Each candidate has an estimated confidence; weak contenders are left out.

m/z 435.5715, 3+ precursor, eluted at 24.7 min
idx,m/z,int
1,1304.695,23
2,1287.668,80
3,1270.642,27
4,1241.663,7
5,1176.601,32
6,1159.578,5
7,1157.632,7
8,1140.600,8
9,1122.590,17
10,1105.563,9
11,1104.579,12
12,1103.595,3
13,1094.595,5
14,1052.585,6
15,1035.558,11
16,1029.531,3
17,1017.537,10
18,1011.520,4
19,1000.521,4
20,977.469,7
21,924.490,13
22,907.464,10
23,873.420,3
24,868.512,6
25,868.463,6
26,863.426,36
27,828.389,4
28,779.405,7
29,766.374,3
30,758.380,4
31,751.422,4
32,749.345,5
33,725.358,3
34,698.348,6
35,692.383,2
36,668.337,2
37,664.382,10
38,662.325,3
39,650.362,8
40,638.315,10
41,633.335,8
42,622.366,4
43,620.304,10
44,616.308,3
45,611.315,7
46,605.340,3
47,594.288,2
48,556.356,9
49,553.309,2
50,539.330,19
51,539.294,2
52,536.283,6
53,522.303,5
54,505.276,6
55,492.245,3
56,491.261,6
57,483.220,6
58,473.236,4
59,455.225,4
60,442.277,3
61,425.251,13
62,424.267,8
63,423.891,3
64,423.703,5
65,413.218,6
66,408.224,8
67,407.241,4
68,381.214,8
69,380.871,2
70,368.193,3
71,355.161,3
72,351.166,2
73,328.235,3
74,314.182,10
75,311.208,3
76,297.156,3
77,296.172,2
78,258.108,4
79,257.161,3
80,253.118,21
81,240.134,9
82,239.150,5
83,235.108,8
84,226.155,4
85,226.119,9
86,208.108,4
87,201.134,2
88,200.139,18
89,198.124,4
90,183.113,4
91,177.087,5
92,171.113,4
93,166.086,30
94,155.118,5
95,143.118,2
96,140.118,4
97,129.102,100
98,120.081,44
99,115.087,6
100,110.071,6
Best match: KAKNPQEQKSF
Probability: 99%
Modifications: none | Chemical formula: C57H93N17O18 | Protein: ER membrane protein complex subunit 10 (EMC10, Q5UCC4) | Residues: 212-222 | Species: Homo sapiens
Peaks accounted for:
166.086 y1
253.118 y2
381.214 y3
638.315 y5
766.374 y6
863.426 y7
977.469 y8
1105.563 y9
1176.601 y10
200.139 b2
328.235 b3
442.277 b4
539.330 b5
924.490 b8
1052.585 b9
235.108 y2-H2O
491.261 y4-H2O
492.245 y4-NH3
620.304 y5-H2O
749.345 y6-NH3
423.703 y7-NH3^2
1159.578 y10-NH3
183.113 b2-NH3
311.208 b3-NH3
424.267 b4-H2O
425.251 b4-NH3
522.303 b5-NH3
650.362 b6-NH3
779.405 b7-NH3
907.464 b8-NH3
1035.558 b9-NH3
1122.590 b10-NH3
1304.695 parent
198.124 internal PQ-CO
226.119 internal PQ
257.161 internal QK
258.108 internal QE
314.182 internal AKN
355.161 internal PQE
473.236 internal EQKS
483.220 internal PQEQ
611.315 internal PQEQK
698.348 internal PQEQKS
120.081 Imm-F

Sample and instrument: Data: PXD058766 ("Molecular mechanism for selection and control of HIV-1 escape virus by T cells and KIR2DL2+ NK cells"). The study's record names Homo sapiens and Human immunodeficiency virus 1. The sample: strain: CD4.221-C*12:02; material: B lymphoblastoid cells; treatment: HIV-1 NL4-3 PolV472A infection; genotype: virus Pol V472A mutant; time: 3 days post infection; extract: HLA class I peptides (W6/32 immunoprecipitation); fraction: even fraction pool. Digestion enzyme: none used. The data come from Q Exactive HF.